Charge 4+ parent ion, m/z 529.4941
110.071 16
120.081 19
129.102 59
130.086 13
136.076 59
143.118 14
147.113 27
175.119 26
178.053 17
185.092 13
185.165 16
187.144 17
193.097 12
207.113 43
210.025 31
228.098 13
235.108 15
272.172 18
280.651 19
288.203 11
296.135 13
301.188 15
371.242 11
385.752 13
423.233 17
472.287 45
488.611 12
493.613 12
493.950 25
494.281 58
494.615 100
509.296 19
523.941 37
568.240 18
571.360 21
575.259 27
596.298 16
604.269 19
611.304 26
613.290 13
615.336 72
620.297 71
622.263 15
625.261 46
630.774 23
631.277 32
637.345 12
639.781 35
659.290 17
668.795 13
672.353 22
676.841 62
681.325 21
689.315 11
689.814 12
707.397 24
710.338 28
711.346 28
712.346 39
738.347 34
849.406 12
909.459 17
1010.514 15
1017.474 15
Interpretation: TH[+57.0215]EAEIVEGENHTYC[+57.0215]IR - 45%; [+57.0215]-THEAEIVEGENHTYC[+57.0215]IR - 25%
The doubt is over which residue is modified.
Precursor neutral mass: 2113.947 Da
Peaks accounted for (top candidate): y1+ at 175.119, y2+ at 288.203, y4+ at 611.304, y5+ at 712.346, y6+ at 849.406, y9++ at 575.259, y10++ at 639.781, y11++ at 689.315, b2+ at 296.135, b5+ at 625.261, b6+ at 738.347, y10-H2O++ at 630.774, immonium H at 110.071, immonium Y at 136.076, y10-H2O++ 13C at 631.277, y11++ 13C at 689.814

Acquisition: Organism of origin: Mus musculus. Sample details: material: keratinocytes; genotype: Cre-inducible TurboID-MAP3K1 transgenic. Proteins were cut into peptides with trypsin. The mass spectrometer used was Orbitrap Eclipse, with HCD as the fragmentation method.